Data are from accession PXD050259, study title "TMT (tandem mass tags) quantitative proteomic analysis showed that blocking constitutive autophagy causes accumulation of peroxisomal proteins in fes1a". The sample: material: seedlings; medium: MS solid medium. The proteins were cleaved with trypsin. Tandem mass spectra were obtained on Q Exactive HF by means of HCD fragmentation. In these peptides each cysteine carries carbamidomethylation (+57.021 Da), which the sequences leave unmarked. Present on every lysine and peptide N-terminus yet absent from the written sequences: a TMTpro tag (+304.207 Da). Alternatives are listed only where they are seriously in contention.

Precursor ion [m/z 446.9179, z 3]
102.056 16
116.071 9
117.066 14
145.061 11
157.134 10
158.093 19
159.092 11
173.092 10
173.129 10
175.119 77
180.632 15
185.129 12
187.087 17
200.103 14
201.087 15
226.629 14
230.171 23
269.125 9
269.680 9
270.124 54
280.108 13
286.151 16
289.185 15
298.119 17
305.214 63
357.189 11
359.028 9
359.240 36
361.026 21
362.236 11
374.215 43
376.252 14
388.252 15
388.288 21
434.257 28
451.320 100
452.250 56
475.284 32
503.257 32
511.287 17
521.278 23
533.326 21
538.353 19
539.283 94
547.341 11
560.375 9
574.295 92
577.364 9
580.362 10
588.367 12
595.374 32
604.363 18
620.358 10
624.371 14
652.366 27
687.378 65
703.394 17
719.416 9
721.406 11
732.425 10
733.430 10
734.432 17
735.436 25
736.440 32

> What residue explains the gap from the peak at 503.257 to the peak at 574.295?
Taking the difference yields 71.038, in agreement with alanine (A), residue mass 71.037.

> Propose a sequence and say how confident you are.
M[Oxidation]SLLAEAQR, probability 99%

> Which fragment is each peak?
102.06 imm. E; 158.09 y1-NH3; 175.12 y1; 286.15 y2-NH3; 305.21 tag ion; 357.19 y3-NH3; 374.22 y3; 452.25 b1; 475.28 b2-CH4SO; 503.26 y4; 511.29 a2; 539.28 b2; 574.30 y5; 588.37 b3-CH4SO; 624.37 a3; 652.37 b3; 687.38 y6

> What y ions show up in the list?
y1, y3, y4, y5 and y6.

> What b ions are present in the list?
b1, b2 and b3.